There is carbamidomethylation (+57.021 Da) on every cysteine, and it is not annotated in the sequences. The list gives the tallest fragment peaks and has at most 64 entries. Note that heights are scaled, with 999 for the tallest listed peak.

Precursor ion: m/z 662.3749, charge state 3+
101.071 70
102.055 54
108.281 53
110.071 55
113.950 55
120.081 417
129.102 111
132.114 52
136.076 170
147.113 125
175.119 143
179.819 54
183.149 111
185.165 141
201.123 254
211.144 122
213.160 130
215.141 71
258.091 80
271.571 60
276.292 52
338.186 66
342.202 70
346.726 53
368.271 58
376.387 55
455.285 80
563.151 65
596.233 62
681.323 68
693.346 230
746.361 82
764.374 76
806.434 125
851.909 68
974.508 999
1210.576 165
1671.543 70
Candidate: VIELLAATSIPLQTSCIR
ID confidence: good, 90%
Precursor error: +0.1 ppm
Share of listed intensity explained: 39%
Cleavages seen: 6 of 17
Source protein: Importin subunit alpha (Tb06.5F5.40, Q583S0)
Observed mass: 1984.103 Da
Identified fragments:
101.07 → imm. Q
102.06 → imm. E
175.12 → y1
185.17 → a2
213.16 → b2
342.20 → b3
455.29 → b4
746.36 → y6-H2O
764.37 → y6
974.51 → y8

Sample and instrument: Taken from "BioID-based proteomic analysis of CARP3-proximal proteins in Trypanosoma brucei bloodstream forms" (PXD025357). Sample organism: Trypanosoma brucei. Sample details: material: cells; time: bloodstream form. Proteolysis: trypsin. Spectra from Q Exactive. Fragment m/z values are singly charged equivalents where a charge could be assigned, and as recorded otherwise.